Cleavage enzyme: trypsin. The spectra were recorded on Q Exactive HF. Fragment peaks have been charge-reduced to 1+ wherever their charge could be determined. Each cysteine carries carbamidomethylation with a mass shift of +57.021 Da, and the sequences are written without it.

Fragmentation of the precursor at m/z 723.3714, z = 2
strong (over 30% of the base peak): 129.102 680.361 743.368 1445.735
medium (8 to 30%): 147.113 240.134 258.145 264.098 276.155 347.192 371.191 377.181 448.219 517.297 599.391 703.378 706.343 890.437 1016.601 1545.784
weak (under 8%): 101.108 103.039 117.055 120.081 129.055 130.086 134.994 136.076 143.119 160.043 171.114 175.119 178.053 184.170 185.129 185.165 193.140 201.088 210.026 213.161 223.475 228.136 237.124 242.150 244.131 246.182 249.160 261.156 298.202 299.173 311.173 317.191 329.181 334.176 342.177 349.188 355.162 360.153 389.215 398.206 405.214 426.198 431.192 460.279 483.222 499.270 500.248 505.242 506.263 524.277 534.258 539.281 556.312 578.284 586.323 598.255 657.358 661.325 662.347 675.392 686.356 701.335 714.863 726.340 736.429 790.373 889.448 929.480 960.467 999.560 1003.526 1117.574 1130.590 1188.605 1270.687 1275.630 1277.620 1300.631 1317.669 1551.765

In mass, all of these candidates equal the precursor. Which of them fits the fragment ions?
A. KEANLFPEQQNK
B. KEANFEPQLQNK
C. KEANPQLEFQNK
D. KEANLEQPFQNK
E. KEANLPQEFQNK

Answer: A (KEANLFPEQQNK).

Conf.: near certain
Ion assignments:
147.113  y1
261.156  y2
389.215  y3
743.368  y6
890.437  y7
1003.526  y8
1117.574  y9
1188.605  y10
258.145  b2
329.181  b3
556.312  b5
703.378  b6
929.480  b8
129.102  y1-18
130.086  y1-17
244.131  y2-17
500.248  y4-17
726.340  y6-17
1300.631  y11-17
240.134  b2-18
311.173  b3-18
426.198  b4-17
539.281  b5-17
686.356  b6-17
101.108  a1
714.863  precursor-17^2+
1445.735  precursor
299.173  int. ANL
355.162  int. PEQ
483.222  int. PEQQ
120.081  F immonium